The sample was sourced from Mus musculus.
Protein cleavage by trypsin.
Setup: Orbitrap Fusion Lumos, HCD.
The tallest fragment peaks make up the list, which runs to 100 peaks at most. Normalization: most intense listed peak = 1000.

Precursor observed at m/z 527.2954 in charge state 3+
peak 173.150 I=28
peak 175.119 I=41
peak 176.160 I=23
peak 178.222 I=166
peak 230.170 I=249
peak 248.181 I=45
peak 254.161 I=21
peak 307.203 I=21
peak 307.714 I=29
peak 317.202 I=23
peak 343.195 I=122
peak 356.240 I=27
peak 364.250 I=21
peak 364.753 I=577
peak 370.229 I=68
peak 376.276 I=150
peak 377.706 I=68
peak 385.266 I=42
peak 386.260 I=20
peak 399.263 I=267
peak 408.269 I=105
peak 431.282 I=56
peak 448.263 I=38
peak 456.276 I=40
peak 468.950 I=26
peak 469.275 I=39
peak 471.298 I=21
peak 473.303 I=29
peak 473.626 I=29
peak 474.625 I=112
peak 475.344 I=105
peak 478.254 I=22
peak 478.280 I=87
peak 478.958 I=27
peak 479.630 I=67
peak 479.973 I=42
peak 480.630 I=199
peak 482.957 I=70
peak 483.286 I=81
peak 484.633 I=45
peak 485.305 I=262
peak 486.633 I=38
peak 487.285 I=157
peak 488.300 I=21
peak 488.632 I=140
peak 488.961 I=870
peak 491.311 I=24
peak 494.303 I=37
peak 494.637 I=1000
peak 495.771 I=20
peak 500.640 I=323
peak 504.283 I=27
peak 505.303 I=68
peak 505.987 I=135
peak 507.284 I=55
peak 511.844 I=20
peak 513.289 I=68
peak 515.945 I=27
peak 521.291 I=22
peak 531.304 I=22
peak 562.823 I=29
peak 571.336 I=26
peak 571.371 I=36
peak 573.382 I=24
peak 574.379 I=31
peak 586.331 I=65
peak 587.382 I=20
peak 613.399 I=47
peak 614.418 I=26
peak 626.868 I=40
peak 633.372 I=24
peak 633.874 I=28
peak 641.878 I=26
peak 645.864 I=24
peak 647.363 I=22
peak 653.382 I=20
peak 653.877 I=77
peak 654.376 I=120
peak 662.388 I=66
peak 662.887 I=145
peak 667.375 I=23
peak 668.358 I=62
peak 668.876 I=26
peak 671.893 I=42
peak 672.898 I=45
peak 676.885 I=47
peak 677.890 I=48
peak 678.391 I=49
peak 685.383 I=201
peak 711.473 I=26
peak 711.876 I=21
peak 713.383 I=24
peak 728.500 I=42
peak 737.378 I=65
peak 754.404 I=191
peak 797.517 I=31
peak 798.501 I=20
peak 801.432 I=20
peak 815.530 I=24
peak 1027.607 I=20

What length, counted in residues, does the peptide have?
9 amino acid residues.

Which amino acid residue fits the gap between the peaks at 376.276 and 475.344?
Gap of 99.068 observed, consistent with residue mass 99.068 for valine (V).

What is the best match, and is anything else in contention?
(+229.16)-SRPDS(+79.97)PRVK(+229.16) (confidence 0.99)

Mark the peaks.
230.170 cleaved tag | 307.714 y3-NH3++ | 317.202 b1 | 343.195 b4++ | 356.240 y4-NH3++ | 364.753 y4++ | 376.276 y1 | 377.706 b5-H3PO4++ | 399.263 y5-H3PO4++ | 456.276 b2-NH3 | 473.303 b2 | 475.344 y2 | 494.637 p-H3PO4+++ | 504.283 b7-H3PO4++ | 505.303 y7-H3PO4++ | 521.291 p-H2O+++ | 614.418 y3-NH3 | 667.375 b4-H2O | 668.358 b4-NH3 | 685.383 b4 | 711.473 y4-NH3 | 728.500 y4 | 754.404 b5-H3PO4 | 797.517 y5-H3PO4

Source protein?
Nipped-B-like protein (Nipbl, Q6KCD5), residues 885 to 893.

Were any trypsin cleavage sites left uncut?
Missed sites: 1, after R7.

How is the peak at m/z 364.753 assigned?
The signal at m/z 364.753 is annotated y4++: the last 4 residues (PRVK), charge 2+.